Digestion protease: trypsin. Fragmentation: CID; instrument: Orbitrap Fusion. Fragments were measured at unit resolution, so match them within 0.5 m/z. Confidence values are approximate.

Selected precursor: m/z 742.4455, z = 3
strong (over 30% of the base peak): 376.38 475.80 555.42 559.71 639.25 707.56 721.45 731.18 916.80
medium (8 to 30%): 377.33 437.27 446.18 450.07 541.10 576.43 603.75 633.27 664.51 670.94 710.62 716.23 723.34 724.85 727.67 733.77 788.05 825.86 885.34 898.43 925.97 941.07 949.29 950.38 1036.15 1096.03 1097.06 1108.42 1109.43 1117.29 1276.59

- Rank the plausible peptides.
  [+229.1629]-DK[+229.1629]PVPLPAPEM[+15.9949]TVK[+229.1629]
Estimated confidence: 99%
Other possibilities: none in contention

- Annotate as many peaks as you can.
  376.38 -> y1, 576.43 -> y3, 723.34 -> y4, 949.29 -> y6, 1117.29 -> y8, 559.71 -> y8^2, 664.51 -> y10^2, 941.07 -> y13^2, 898.43 -> b4, 1108.42 -> b6, 603.75 -> b7^2, 1276.59 -> b8, 639.25 -> b8^2, 825.86 -> b11^2, 925.97 -> b13^2, 377.33 -> y1 13C, 950.38 -> y6 13C, 1109.43 -> b6 13C

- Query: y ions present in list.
  y1, y3, y4, y6, y8, y10 and y13.

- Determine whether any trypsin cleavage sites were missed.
  Zero.

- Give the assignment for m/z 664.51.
  Assignment for m/z 664.51: y10^2, i.e. the last 10 residues (PLPAPEMTVK), charge 2+.

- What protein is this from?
  Bromodomain-containing protein 8 (BRD8, Q9H0E9), residues 468 to 481.